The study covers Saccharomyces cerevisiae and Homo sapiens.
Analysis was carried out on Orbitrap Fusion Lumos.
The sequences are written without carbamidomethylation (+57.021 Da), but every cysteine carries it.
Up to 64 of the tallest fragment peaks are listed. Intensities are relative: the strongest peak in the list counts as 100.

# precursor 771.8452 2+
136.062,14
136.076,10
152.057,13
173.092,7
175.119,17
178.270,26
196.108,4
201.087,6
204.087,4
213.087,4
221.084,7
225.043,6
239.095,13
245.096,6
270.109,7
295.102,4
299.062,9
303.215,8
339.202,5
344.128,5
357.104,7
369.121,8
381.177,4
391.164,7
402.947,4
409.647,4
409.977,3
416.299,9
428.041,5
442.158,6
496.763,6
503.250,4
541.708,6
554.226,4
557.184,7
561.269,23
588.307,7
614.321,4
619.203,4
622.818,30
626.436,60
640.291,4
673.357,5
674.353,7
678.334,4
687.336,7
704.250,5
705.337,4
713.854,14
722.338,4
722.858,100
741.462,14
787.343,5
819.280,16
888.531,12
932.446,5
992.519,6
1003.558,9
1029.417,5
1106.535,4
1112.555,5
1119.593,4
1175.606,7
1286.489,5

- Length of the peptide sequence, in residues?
  Peptide length = 13 residues.

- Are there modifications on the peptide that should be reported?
  Yep: phosphorylation on S3.

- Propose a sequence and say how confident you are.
  AES[Phospho]GDDFDPILKR
Reliability: 99%

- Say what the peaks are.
  175.119 (y1), 303.215 (y2), 416.299 (y3), 626.436 (y5), 741.462 (y6), 888.531 (y7), 1003.558 (y8), 1175.606 (y10), 588.307 (y10++), 201.087 (b2), 622.818 (y11-H3PO4++), 687.336 (y12-H3PO4++), 270.109 (b3-H3PO4), 442.158 (b5-H3PO4), 557.184 (b6-H3PO4), 704.250 (b7-H3PO4), 819.280 (b8-H3PO4), 1029.417 (b10-H3PO4), 173.092 (a2), 722.858 (prec-H3PO4++), 213.087 (internal DP)

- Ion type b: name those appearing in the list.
  b2.